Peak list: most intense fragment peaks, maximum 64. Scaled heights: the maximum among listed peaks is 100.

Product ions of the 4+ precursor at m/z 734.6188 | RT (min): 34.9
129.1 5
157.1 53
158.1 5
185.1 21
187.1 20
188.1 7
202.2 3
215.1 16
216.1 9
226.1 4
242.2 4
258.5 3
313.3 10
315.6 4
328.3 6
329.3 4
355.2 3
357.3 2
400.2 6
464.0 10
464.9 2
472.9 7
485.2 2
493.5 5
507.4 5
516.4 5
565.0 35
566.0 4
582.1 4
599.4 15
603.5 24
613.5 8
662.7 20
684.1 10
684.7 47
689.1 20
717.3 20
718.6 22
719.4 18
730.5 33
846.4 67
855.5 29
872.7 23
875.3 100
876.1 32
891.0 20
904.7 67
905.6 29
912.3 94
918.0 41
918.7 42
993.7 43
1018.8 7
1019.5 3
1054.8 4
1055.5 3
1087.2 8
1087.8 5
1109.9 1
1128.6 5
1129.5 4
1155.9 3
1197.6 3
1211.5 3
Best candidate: ALQSPEHHIDPIYEDRVYQKPPM(+15.99)R (prob. 0.99)
Modified residues: oxidation on M23 | Formula: C130H199N37O39S | Monoisotopic mass: 2934.4447 Da | Matched intensity: 44% | Cleavages seen: 10 of 23 | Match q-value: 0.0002 | Neutral mass: 2934.446 Da
Identified fragments:
157.1,a(2) or y(1)-H2O
185.1,b(2)
313.3,b(3)
400.2,b(4)
507.4,b(9) 2+
516.4,y(4)
565.0,b(10) 2+
603.5,y(14) 3+
613.5,b(11) 2+
730.5,parent-H2O 4+
846.4,y(20) 3+
875.3,y(21) 3+
904.7,y(14) 2+
918.0,y(22) 3+
1018.8,y(16) 2+
1087.2,y(17) 2+
1128.6,b(10)
1129.5,b(10) isotope
1155.9,y(18) 2+
1197.6,a(11)

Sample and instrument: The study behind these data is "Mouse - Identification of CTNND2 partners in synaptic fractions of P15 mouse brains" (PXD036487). The sample was prepared from Mus musculus. Recorded for this sample: strain: Swiss; material: brain synaptic membrane fraction; time: postnatal day 15. The proteins had been digested by trypsin. The spectra come from Orbitrap Fusion, and fragmentation was by HCD. Fragments were measured at unit resolution, so match them within 0.5 m/z.